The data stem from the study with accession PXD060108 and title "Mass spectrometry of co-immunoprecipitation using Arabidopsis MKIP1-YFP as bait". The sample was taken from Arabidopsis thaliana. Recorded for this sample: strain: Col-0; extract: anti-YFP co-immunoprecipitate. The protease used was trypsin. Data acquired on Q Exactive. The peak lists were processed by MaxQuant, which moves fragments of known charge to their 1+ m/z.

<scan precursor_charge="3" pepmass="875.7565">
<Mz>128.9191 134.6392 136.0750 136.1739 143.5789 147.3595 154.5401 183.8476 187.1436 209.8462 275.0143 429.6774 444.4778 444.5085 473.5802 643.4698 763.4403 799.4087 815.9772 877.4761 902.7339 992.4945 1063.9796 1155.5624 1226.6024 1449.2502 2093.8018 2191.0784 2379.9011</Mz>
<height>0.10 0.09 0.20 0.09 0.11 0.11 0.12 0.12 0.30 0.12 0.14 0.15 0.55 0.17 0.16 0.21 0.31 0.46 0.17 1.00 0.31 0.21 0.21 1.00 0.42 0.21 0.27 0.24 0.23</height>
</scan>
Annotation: 877.4761 -> y8, 992.4945 -> y9 +D, 1155.5624 -> y10 +Y, 1226.6024 -> y11 +A, 187.1436 -> a2, 136.0750 -> imm Y
Best hit: TISNIEEPDDLTAAYDGNFELAVK, 0.60
Neutral mass: 2624.248 Da